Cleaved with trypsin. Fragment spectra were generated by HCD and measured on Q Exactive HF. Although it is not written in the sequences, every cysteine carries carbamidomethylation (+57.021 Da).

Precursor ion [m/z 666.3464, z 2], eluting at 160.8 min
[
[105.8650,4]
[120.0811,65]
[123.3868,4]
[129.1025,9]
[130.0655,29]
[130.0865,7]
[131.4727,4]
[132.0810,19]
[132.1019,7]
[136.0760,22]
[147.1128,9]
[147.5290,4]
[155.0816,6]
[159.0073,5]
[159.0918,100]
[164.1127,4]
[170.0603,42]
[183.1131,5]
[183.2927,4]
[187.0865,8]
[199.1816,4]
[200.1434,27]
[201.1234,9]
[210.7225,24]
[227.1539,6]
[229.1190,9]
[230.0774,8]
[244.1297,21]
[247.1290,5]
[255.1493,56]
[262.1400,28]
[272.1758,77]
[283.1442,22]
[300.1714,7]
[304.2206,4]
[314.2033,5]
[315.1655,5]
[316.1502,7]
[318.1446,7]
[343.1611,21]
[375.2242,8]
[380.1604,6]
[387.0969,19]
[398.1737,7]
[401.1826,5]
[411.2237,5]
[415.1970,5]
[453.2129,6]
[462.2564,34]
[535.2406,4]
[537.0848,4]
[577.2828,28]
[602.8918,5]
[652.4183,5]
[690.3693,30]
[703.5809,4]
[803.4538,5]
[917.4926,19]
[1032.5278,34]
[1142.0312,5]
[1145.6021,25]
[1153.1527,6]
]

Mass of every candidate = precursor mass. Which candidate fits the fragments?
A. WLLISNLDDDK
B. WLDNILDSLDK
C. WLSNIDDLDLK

Selected: B, WLDNILDSLDK. b and y ions that find a matching peak: 5 for A, 12 for B and 5 for C.

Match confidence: 99%
Annotation: 129.1025 = y1-H2O | 130.0865 = y1-NH3 | 147.1128 = y1 | 159.0918 = imm(W) | 183.1131 = internal SL-H2O | 201.1234 = internal SL | 229.1190 = internal LD | 230.0774 = internal DN | 244.1297 = y2-H2O | 262.1400 = y2 | 272.1758 = a2 | 300.1714 = b2 | 316.1502 = internal LDS | 343.1611 = internal LDN | 375.2242 = y3 | 415.1970 = b3 | 462.2564 = y4 | 577.2828 = y5 | 690.3693 = y6 | 803.4538 = y7 | 917.4926 = y8 | 1032.5278 = y9 | 1145.6021 = y10